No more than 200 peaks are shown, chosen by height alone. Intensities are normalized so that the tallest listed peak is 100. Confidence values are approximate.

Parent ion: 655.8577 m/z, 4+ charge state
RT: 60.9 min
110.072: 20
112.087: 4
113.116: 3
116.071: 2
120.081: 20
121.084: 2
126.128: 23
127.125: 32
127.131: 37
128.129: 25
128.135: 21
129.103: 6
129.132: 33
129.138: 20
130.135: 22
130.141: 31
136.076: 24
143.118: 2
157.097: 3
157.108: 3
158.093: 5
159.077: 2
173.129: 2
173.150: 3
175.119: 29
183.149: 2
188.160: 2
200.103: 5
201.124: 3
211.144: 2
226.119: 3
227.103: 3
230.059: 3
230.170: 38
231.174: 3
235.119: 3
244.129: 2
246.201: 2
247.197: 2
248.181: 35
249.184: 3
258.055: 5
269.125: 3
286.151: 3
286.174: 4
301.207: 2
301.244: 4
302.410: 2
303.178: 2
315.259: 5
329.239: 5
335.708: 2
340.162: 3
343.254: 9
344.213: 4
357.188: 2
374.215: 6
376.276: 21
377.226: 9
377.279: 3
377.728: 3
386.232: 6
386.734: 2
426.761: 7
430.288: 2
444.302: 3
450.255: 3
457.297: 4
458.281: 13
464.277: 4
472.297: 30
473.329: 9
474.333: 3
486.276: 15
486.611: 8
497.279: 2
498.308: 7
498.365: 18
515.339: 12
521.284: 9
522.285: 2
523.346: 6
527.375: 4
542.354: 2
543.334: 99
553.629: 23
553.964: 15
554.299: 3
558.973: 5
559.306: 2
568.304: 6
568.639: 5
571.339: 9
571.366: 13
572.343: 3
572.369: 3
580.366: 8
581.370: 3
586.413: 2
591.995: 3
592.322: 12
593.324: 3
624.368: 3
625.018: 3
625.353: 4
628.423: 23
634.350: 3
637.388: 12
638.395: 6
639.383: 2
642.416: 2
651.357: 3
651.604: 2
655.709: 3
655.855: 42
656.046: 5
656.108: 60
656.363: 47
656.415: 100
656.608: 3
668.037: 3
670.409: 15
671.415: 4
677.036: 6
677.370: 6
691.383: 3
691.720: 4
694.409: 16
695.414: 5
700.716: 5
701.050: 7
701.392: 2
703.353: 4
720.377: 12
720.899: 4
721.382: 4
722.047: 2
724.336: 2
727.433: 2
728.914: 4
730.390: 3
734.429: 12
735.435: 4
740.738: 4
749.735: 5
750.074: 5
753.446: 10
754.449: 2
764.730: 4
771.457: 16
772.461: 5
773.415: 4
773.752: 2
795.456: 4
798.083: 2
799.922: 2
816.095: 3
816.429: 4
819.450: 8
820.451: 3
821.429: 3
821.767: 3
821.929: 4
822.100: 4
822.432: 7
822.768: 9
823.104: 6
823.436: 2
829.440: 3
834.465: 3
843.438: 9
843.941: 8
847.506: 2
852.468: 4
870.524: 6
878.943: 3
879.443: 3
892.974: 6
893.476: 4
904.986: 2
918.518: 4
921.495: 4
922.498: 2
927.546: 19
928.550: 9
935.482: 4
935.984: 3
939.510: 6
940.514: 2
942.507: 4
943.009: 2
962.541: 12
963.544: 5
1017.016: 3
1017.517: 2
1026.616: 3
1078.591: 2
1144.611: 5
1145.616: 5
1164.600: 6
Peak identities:
mz,ion
112.09,immonium R-NH3
120.08,immonium F
121.08,immonium F 13C
126.13,reporter ion
127.13,reporter ion
127.13,reporter ion
128.13,reporter ion
128.14,reporter ion
129.13,reporter ion
129.14,reporter ion
130.14,reporter ion
130.14,reporter ion
136.08,immonium Y
157.11,y1-H2O
158.09,y1-NH3
175.12,y1
230.17,tag ion
231.17,tag ion 13C
286.15,y2-NH3
301.24,a1
303.18,y2
329.24,b1
357.19,y3-NH3
374.22,y3
430.29,a2
458.28,b2
486.28,y12+++
486.61,y12+++ 13C
521.28,y4
522.29,y4 13C
553.63,y14+++
553.96,y14+++ 13C
554.30,y14+++ 13C2
568.30,b12+++
568.64,b12+++ 13C
571.37,b3
572.37,b3 13C
592.32,y5
593.32,y5 13C
634.35,b14+++
651.36,precursor-H2O++++
651.60,precursor-NH3++++
655.86,precursor++++
656.11,precursor++++ 13C
656.36,precursor++++ 13C2
656.61,precursor++++ 13C3
677.04,b15+++
677.37,b15+++ 13C
700.72,b16+++
701.05,b16+++ 13C
703.35,y6-NH3
720.38,y6
721.38,y6 13C
728.91,y12++
730.39,b10-NH3++
734.43,b4
735.44,b4 13C
749.74,b17+++
750.07,b17+++ 13C
764.73,y19+++
773.42,b18+++
773.75,b18+++ 13C
819.45,y7
820.45,y7 13C
821.43,y14-NH3++
821.93,y14-NH3++ 13C
822.43,y14-NH3++ 13C2
843.44,b12-NH3++
843.94,b12-NH3++ 13C
847.51,b5
878.94,y15-NH3++
879.44,y15-NH3++ 13C
892.97,b13-NH3++
893.48,b13-NH3++ 13C
918.52,y8
935.48,y16-NH3++
935.98,y16-NH3++ 13C
942.51,b14-NH3++
943.01,b14-NH3++ 13C
962.54,b6
963.54,b6 13C
1017.02,y17-NH3++
1017.52,y17-NH3++ 13C
1144.61,y10
1145.62,y10 13C
1164.60,b8
Candidate sequences: {"[TMT6plex]-VELYLDSDRRPEVVQAFAQR": "very high, 99%"}
Modified residues: a TMT 6/10/11-plex tag on the N-terminus
Precursor error: +1.7 ppm
Intensity explained: 52%
Bond coverage: 16 of 19

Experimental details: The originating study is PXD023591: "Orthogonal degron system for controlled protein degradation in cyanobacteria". Source species: Synechococcus elongatus PCC 7942 = FACHB-805. The sample: strain: PCC 7942; method: TMT labelling, nanoLC-MS/MS Q Exactive HF-X, HCD DDA; mixed conditions: uninduced, 2 h induced, 4 h induced degron system (3 replicates each). The proteins underwent trypsin digestion.